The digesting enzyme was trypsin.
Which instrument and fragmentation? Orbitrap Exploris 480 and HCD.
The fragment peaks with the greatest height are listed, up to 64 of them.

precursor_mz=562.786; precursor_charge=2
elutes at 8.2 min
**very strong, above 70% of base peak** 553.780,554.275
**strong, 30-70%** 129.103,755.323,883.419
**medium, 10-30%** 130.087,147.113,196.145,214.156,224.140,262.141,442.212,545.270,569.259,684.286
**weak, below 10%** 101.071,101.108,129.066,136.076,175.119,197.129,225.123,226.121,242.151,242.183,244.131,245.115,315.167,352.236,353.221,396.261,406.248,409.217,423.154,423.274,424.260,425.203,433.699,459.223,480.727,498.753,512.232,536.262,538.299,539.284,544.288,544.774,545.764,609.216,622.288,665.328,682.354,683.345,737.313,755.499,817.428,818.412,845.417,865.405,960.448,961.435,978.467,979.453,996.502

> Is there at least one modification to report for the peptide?
None.

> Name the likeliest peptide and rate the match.
QLKADGSYDK
Confidence: almost certain

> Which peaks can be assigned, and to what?
101.071,a1
101.108,imm K
129.103,y1-H2O
130.087,y1-NH3
136.076,imm Y
147.113,y1
214.156,a2
224.140,b2-H2O
225.123,b2-NH3
242.151,b2
244.131,y2-H2O
245.115,y2-NH3
262.141,y2
315.167,KAD internal
352.236,b3-H2O
353.221,b3-NH3
423.154,DGSY internal
423.274,b4-H2O
424.260,b4-NH3
425.203,y3
433.699,y8-NH3++
442.212,y8++
480.727,b9-H2O++
498.753,y9++
512.232,y4
538.299,b5-H2O
539.284,b5-NH3
553.780,precursor-H2O++
554.275,precursor-NH3++
569.259,y5
682.354,b7-H2O
683.345,b7-NH3
684.286,y6
737.313,y7-H2O
755.323,y7
845.417,b8-H2O
865.405,y8-H2O
883.419,y8
960.448,b9-H2O
961.435,b9-NH3
996.502,y9